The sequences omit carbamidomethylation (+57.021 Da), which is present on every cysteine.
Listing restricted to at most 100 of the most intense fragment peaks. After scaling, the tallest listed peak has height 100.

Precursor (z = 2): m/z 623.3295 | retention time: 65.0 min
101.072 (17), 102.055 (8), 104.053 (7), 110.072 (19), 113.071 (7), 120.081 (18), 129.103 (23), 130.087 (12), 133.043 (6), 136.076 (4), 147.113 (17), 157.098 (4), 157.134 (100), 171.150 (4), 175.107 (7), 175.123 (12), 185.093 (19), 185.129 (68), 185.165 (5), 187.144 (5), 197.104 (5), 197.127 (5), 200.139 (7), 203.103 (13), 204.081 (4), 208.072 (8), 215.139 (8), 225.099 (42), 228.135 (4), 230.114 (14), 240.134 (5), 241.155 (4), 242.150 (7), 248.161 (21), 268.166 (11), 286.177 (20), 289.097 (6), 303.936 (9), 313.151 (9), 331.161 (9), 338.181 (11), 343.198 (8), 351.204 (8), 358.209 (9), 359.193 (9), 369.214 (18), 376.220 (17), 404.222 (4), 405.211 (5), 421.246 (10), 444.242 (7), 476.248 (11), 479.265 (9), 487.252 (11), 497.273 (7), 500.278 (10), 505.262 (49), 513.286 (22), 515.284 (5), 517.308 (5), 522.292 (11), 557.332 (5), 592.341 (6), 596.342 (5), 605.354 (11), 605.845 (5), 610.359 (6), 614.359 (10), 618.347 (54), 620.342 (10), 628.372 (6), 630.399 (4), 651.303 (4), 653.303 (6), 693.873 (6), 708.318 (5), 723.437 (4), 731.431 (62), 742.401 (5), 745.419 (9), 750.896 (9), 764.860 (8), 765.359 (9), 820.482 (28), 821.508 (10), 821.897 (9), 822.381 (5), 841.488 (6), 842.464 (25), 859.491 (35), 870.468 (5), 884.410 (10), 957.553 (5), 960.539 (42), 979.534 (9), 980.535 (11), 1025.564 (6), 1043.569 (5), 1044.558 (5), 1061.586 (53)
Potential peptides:
  CAGIVEVEIQK | highly likely
Chemical formula: C53H92N14O18S
Monoisotopic mass: 1244.6435 Da
Bond coverage: 4 of 10
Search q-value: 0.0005
Protein match: Scavenger receptor cysteine-rich type 1 protein M130 (Cd163, Q2VLH6)
Location: 381-391
Precursor neutral mass: 1244.644 Da
Stretches of unproven order: C1-G3, I4-V5, E6-V7, E8-Q10
Peaks accounted for: y1 = 147.113; y4 = 517.308; y6 = 745.419; y8 = 957.553; b3 = 289.097; y1-H2O = 129.103; y1-NH3 = 130.087; y4-NH3 = 500.278; a1 = 133.043; a2 = 204.081; immonium Q = 101.072; immonium E = 102.055
Likely also present: ALTTQLIEQTK (2+), giving b2 = 185.129; y2 = 248.161; b3 = 286.177; y3 = 376.220; y4 = 505.262; b5 = 515.284; y5 = 618.347; b6 = 628.372; y6 = 731.431; y7 = 859.491; y8 = 960.539; y9 = 1061.586

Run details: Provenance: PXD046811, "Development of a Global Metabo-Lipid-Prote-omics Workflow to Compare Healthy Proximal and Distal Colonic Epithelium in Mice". Species of origin: Mus musculus. Sample conditions: genotype: wild type; health: healthy. The digesting enzyme was trypsin. Instrument: Q Exactive HF-X (fragmentation by HCD).